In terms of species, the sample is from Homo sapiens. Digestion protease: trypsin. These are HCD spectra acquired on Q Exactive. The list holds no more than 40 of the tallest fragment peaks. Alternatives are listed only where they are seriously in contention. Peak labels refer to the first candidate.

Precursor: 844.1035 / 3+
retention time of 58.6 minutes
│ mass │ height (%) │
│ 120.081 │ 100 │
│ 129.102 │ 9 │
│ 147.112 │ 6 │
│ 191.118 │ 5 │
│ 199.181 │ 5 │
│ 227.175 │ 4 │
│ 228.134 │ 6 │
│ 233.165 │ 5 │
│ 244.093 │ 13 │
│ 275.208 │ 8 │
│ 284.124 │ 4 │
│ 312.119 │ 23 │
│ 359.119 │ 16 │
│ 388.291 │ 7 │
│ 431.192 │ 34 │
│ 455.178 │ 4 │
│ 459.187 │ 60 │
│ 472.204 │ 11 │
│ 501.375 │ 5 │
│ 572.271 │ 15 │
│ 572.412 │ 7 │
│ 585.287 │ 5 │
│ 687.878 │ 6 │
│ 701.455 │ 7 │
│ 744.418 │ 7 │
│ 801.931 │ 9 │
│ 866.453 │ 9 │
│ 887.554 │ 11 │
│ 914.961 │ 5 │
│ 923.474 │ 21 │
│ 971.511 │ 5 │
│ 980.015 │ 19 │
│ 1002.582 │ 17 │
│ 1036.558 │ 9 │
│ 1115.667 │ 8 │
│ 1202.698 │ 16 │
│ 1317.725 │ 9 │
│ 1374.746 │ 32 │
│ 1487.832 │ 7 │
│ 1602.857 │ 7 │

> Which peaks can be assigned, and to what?
y1 +K: 147.112
y2 +K: 275.208
y3 +L: 388.291
y4 +L: 501.375
y5 +A: 572.412
y6 +E: 701.455
y8 +SV: 887.554
y9 +D: 1002.582
y10 +L: 1115.667
y11 +S: 1202.698
y12 +D: 1317.725
y13 +G: 1374.746
y13 2+: 687.878
y14 +L: 1487.832
y14 2+: 744.418
y15 +D: 1602.857
y15 2+: 801.931
y16 2+ +E: 866.453
y17 2+ +N: 923.474
y18 2+ +L: 980.015
y19 2+ +L: 1036.558
b3 +(pyro)-QEA: 312.119
b4 +F: 459.187
b5 +L: 572.271
y1-H2O: 129.102
y17-NH3 2+: 914.961
y18-NH3 2+: 971.511
a3: 284.124
a4: 431.192
internal LL-CO: 199.181
internal LL: 227.175
internal LN: 228.134
internal NE: 244.093
internal NED: 359.119
internal LNED: 472.204
imm F: 120.081

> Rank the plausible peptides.
(pyro)-QEAFLLNEDLGDSLDSVEALLKK, very high

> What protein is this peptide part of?
Spectrin alpha chain, non-erythrocytic 1 (SPTAN1, Q13813), residues 486 to 508.

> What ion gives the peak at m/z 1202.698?
m/z 1202.698 is assigned as y11, that is, the last 11 residues (SLDSVEALLKK), charge 1+.

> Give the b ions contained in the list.
b3, b4 and b5.